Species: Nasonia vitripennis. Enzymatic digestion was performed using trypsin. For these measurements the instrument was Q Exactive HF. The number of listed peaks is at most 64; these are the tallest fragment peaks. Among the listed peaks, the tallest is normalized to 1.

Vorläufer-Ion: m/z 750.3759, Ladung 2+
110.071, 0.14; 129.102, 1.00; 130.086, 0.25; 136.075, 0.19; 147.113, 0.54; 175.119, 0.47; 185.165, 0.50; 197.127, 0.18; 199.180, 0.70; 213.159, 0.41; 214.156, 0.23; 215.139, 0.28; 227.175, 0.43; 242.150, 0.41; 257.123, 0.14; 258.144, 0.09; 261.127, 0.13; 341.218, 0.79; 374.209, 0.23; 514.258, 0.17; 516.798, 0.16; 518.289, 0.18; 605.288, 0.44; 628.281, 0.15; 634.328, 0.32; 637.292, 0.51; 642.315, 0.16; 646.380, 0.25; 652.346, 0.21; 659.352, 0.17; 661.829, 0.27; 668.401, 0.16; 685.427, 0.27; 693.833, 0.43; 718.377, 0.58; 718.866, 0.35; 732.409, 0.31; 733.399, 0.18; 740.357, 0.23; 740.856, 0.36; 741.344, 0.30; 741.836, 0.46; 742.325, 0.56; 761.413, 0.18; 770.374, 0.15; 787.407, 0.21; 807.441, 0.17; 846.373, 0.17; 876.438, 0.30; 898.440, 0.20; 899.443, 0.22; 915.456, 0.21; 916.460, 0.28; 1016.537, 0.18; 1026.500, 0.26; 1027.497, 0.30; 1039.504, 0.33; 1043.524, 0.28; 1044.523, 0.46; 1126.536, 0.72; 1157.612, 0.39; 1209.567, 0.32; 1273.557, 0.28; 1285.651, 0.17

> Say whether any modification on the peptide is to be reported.
Yes, it carries oxidation on M3.

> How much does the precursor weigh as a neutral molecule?
1498.737 Da = 2 × (m/z − 1.00728).

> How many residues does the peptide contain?
It contains 13 residues.

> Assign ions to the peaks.
- y1 +K, 147.113
- y5, 518.289
- y6 +K, 646.380
- y7 +D, 761.413
- y8 +D, 876.438
- y9 +Y, 1039.504
- y10 +S, 1126.536
- y11 +M(ox), 1273.557
- y11++, 637.292
- y12++ +L, 693.833
- b2 +IL, 227.175
- b3 +M(ox), 374.209
- y1-H2O, 129.102
- y1-NH3, 130.086
- y11-CH4SO, 1209.567
- y11-CH4SO++, 605.288
- y11-H2O++, 628.281
- y12-CH4SO++, 661.829
- a2, 199.180
- precursor-CH4SO++, 718.377
- imm Y, 136.075

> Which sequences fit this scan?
{"ILM(ox)SYDDKTGNVK": 0.99}

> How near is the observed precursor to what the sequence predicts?
The computed m/z is 750.3741; the error is therefore +2.3 ppm.